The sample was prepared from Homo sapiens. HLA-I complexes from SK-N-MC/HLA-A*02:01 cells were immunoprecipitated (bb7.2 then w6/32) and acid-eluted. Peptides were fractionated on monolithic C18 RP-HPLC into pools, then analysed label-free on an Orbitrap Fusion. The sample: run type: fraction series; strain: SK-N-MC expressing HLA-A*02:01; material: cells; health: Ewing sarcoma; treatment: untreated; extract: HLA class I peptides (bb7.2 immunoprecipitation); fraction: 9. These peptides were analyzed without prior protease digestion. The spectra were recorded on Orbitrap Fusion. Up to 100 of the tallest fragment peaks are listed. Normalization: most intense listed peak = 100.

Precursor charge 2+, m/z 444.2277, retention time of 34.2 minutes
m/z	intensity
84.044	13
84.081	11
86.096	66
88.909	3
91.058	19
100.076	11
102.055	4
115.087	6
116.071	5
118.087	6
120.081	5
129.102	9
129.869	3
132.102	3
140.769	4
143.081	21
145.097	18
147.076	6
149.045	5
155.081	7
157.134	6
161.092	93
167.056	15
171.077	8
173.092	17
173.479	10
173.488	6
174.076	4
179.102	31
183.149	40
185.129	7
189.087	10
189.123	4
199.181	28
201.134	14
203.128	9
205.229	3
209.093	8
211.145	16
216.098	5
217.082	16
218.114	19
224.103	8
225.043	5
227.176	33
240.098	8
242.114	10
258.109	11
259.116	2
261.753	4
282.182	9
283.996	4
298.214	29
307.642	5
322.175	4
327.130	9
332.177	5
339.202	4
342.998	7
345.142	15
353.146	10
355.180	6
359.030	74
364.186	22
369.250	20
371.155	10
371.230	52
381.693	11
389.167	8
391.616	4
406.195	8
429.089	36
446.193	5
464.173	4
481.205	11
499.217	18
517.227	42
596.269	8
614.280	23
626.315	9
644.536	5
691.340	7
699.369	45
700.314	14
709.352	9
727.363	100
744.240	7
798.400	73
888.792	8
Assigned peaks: {"161.092": "y2", "371.230": "y4", "173.092": "b2", "389.167": "b4", "517.227": "b5", "614.280": "b6", "727.363": "b7", "798.400": "b8", "143.081": "y2-H2O", "155.081": "b2-H2O", "242.114": "b3-H2O", "371.155": "b4-H2O", "499.217": "b5-H2O", "596.269": "b6-H2O", "709.352": "b7-H2O", "145.097": "a2", "699.369": "a7", "282.182": "int. PIA", "327.130": "int. SEQ-H2O", "339.202": "int. QPI", "345.142": "int. SEQ", "84.044": "imm E-H2O", "86.096": "imm L/I", "102.055": "imm E"}
Putative IDs:
#1 ATSEQPIAA (confidence 0.99)
Elemental formula: C37H62N10O15 | Calculated mass: 886.4396 Da | Mass error: +1.4 ppm | Share of listed intensity explained: 48% | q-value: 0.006 | Source protein: Serine--tRNA ligase, cytoplasmic (SARS1, P49591) | Taxon: Homo sapiens | Measured neutral mass: 886.441 Da